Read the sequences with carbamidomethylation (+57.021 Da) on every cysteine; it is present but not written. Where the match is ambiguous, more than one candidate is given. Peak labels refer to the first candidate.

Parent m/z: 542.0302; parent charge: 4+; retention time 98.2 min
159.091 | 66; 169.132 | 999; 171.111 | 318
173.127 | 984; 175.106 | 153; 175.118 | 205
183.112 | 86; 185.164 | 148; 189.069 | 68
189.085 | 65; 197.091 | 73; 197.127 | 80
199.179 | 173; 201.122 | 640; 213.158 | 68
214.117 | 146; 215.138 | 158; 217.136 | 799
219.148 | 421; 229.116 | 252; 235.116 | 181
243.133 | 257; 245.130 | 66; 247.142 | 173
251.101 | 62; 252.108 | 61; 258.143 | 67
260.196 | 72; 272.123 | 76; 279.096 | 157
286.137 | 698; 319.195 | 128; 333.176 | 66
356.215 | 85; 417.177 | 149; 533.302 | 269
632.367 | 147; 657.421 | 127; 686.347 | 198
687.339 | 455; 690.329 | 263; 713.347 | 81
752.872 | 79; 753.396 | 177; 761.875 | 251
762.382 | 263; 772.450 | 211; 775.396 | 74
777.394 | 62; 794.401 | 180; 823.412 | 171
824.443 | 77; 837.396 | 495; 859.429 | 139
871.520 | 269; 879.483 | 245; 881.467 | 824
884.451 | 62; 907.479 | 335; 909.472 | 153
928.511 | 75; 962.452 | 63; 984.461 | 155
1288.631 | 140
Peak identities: 319.195 = y3 +TAK | 686.347 = y6 +GFY | 1288.631 = y12 | 713.347 = y13^2 +H | 761.875 = y14^2 +P | 245.130 = b2 +IM | 201.122 = y2-NH3 | 752.872 = y14-H2O^2 | 217.136 = a2 | 762.382 = y14^2 M+1
Potential peptides:
1. IMGLDLPHGGHLTHGFYTAK, probability 90%
Mods: none | Intensity explained: 19% | Bond coverage: 6 of 19

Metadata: Proteolysis was carried out with trypsin. MS2 spectra: HCD, acquired on Q Exactive.